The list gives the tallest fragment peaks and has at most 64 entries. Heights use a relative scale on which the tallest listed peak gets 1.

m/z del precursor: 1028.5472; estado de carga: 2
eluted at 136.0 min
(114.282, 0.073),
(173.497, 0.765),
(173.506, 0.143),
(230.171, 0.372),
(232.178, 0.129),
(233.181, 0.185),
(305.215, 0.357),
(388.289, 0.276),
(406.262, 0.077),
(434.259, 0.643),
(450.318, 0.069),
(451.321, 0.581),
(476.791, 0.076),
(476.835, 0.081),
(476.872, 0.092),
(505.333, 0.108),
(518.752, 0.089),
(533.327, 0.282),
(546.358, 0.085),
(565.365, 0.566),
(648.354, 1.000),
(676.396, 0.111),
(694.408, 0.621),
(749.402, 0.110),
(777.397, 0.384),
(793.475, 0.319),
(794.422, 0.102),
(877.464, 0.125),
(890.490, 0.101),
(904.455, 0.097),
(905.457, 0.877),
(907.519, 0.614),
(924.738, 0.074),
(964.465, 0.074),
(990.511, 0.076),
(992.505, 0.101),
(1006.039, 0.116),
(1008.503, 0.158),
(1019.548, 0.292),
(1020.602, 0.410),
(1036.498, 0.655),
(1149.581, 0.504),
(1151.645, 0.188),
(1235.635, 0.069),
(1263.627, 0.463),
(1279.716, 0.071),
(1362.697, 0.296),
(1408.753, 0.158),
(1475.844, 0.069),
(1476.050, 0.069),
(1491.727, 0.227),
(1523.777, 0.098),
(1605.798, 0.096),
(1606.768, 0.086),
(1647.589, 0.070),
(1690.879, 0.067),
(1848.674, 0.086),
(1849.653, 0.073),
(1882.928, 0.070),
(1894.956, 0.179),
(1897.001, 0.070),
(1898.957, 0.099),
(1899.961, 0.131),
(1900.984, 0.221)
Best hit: (+304.21)-EVDEQMLNVQ(+0.98)NK(+304.21) (prob. 99%)
Modifications: a TMTpro tag on the N-terminus, deamidation on Q10 and a TMTpro tag on K12 | Calculated monoisotopic mass: 2055.0804 Da | Bond coverage: 11 of 11 | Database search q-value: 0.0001 | Neutral mass: 2055.080 Da | Order not shown by the fragments: none
Labelled peaks:
| m/z | ion |
|---|---|
| 648.354 | b(3) |
| 905.457 | b(5) |
| 1036.498 | b(6) |
| 434.259 | b(1) |
| 694.408 | y(3) |
| 907.519 | y(5) |
| 451.321 | y(1) |
| 565.365 | y(2) |
| 1149.581 | b(7) |
| 1263.627 | b(8) |
| 1020.602 | y(6) |
| 777.397 | b(4) |
| 305.215 | whole tag |
| 793.475 | y(4) |
| 1362.697 | b(9) |
| 1019.548 | p-18^2 |
| 533.327 | b(2) |
| 1491.727 | b(10) |
| 1151.645 | y(7) |
| 1008.503 | a(6) |
| 1408.753 | y(9) |
| 877.464 | a(5) |
| 676.396 | y(3)-18 |
| 749.402 | a(4) |
| 505.333 | a(2) |
| 890.490 | y(5)-17 |
| 1523.777 | y(10) |
| 406.262 | a(1) |
| 1279.716 | y(8) |
| 1235.635 | a(8) |

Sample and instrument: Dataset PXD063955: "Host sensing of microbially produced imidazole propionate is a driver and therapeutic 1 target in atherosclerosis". The biological material was derived from Mus musculus. The proteins had been digested by trypsin. Acquired on Orbitrap Fusion with HCD.